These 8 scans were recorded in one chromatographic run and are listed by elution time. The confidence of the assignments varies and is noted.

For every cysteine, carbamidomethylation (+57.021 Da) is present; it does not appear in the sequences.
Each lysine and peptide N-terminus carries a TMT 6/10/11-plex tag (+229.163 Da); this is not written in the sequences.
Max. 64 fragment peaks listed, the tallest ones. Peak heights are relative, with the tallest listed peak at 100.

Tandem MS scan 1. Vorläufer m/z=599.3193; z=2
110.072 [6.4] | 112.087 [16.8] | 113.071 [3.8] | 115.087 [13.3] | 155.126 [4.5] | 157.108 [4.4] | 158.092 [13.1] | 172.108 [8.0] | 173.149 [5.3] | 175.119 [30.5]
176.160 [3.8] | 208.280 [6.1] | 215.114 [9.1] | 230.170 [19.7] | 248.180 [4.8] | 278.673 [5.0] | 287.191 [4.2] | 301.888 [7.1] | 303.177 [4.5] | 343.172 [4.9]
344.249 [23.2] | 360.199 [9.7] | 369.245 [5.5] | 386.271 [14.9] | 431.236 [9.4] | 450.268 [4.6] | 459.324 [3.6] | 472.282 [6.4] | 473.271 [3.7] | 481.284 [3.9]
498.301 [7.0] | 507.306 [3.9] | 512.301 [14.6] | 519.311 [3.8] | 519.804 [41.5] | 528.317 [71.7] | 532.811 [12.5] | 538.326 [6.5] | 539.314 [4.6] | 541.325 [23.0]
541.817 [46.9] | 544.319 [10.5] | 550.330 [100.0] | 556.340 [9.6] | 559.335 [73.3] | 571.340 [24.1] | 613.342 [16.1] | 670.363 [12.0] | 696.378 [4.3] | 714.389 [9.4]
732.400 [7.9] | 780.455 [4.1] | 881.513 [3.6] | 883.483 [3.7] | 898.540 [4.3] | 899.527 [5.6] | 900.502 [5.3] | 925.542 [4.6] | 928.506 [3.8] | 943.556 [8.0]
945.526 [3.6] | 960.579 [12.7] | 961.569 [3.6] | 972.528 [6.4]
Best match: no reliable match

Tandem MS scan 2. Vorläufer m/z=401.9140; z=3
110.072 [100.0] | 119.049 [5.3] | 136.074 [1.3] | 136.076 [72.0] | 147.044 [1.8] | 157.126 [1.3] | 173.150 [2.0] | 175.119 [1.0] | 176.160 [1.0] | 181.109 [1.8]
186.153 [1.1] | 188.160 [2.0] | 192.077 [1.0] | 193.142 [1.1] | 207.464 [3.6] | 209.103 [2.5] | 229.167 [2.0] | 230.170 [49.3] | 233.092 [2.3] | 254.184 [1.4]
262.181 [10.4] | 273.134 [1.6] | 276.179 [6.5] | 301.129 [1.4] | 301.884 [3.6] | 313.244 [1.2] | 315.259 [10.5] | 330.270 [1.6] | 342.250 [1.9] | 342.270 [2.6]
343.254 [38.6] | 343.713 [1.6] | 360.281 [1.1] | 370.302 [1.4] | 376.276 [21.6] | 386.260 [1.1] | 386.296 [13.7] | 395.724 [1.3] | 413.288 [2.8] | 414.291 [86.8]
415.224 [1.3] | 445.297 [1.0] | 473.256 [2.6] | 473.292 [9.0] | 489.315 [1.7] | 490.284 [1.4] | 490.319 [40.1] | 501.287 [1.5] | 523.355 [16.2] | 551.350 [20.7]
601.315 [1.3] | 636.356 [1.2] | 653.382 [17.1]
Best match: unknown

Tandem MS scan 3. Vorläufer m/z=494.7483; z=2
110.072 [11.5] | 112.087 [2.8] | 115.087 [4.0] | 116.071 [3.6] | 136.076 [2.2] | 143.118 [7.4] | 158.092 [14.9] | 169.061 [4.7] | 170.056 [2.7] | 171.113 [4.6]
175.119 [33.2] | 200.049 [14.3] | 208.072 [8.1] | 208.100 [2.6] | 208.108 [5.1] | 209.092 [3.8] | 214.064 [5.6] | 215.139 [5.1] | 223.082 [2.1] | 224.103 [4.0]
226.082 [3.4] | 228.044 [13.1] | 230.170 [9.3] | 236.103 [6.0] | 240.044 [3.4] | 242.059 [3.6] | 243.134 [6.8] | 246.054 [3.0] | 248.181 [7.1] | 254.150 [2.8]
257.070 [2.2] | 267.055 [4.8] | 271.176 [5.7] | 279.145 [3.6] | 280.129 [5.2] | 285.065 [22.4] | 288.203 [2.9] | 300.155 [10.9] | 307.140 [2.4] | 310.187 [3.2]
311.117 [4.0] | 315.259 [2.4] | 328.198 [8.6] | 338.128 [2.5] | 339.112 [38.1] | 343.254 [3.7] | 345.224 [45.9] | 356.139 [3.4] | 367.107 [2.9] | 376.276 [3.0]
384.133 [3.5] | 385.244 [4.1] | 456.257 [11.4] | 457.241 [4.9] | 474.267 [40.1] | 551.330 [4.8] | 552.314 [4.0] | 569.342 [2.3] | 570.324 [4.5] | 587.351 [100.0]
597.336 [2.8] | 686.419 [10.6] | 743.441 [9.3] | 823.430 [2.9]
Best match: not identified

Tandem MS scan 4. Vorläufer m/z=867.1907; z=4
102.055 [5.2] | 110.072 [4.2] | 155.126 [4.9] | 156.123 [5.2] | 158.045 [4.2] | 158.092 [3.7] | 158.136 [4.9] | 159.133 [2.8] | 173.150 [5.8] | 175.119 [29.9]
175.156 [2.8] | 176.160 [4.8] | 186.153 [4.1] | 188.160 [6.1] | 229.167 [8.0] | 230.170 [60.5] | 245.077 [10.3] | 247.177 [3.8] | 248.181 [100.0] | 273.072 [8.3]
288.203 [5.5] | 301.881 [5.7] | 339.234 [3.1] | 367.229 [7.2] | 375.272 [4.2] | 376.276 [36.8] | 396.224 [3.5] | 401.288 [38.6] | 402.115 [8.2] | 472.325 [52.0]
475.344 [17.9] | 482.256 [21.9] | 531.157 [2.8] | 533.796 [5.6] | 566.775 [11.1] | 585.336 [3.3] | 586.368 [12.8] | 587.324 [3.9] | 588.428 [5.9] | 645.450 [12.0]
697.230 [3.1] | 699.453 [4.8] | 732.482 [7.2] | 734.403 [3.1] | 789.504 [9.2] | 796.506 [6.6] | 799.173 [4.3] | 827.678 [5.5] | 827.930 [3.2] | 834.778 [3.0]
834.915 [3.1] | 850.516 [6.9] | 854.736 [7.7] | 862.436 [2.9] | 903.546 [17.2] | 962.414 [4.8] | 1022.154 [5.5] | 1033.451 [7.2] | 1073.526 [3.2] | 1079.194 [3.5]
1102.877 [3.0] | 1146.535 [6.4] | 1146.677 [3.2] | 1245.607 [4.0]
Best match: unknown

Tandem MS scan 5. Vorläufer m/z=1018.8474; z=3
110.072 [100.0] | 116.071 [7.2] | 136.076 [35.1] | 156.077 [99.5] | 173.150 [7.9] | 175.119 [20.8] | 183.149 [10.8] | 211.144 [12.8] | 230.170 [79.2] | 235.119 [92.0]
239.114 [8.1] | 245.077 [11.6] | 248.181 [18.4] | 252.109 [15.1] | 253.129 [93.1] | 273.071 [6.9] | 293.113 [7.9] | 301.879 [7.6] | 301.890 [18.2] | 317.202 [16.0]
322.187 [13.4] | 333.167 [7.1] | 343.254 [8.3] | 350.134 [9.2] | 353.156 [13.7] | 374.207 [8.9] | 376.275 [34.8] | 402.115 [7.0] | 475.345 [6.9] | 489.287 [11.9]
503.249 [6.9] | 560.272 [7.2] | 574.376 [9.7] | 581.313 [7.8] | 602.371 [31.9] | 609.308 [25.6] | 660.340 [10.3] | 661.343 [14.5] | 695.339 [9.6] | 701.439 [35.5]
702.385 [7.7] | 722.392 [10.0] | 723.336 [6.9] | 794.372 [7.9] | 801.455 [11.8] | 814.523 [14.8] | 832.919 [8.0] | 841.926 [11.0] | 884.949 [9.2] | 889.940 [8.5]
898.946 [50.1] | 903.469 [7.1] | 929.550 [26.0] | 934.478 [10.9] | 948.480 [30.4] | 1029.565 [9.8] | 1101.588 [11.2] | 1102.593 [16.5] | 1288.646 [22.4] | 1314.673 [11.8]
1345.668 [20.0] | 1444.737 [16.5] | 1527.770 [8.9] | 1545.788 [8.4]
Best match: no confident match

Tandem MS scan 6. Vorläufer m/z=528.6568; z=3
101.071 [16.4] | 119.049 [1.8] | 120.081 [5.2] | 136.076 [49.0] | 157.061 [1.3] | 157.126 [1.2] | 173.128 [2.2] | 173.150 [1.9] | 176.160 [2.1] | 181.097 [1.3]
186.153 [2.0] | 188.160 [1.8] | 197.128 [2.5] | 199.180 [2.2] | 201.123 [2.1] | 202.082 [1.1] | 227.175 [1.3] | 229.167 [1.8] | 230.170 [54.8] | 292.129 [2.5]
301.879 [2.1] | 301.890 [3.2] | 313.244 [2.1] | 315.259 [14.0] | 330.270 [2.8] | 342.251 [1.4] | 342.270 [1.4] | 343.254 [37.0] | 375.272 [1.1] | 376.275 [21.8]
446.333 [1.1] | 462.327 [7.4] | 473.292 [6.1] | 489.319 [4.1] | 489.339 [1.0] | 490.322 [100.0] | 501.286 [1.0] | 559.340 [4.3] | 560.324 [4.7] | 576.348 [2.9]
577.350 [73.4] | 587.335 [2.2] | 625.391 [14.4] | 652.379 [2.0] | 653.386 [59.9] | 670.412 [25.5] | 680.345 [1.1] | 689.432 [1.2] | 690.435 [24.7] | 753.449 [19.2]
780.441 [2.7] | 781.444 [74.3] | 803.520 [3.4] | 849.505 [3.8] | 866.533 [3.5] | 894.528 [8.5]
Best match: unknown

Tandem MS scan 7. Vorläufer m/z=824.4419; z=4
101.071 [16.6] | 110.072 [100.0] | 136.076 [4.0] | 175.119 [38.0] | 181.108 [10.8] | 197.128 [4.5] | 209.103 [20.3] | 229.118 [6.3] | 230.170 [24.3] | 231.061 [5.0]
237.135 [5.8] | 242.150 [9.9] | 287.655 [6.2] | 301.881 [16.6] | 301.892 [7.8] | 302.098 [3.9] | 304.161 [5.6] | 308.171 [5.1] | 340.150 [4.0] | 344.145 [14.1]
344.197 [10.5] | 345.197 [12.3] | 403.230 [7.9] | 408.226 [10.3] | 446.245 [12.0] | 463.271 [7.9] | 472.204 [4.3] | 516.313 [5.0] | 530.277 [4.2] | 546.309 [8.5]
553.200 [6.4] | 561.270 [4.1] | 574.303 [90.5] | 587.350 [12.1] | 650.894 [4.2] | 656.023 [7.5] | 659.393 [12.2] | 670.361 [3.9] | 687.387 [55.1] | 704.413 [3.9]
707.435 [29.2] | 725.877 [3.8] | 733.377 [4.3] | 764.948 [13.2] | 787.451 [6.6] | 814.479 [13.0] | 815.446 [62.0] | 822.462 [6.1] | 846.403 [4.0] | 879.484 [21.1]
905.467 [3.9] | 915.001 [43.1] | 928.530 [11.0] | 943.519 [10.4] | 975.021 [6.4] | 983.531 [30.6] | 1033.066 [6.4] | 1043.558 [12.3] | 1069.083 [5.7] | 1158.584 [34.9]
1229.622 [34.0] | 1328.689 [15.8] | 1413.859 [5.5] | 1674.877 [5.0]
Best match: none found

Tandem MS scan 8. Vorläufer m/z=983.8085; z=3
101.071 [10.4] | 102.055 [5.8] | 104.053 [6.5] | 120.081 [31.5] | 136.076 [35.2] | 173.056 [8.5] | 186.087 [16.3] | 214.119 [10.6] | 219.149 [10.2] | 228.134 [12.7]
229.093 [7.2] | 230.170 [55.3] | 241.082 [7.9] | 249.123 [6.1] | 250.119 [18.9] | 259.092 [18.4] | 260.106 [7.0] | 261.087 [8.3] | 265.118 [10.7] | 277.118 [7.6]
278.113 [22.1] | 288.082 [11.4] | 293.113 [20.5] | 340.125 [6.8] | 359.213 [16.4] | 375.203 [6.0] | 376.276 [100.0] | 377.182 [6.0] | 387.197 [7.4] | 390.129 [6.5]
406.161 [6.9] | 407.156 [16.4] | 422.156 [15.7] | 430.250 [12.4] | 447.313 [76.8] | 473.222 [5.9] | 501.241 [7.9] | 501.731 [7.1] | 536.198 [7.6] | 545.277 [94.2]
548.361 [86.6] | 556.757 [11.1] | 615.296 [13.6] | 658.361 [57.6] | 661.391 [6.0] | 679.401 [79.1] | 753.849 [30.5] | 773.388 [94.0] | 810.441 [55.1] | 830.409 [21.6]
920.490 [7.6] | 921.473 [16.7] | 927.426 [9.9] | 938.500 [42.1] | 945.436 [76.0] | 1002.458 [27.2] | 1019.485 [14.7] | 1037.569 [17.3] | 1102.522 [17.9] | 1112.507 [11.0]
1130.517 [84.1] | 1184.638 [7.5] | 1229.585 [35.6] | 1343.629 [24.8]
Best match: unknown

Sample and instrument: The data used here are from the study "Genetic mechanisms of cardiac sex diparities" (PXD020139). The sample originates from Mus musculus. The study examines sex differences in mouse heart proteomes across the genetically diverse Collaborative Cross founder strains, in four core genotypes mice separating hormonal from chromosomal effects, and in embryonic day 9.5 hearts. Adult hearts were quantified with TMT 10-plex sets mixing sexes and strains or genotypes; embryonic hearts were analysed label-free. Experimental condition: material: heart; mixed conditions: sexes and strains or genotypes in one TMT set; fraction: 3. Protein digestion was performed with trypsin. Measured on Q Exactive HF (HCD).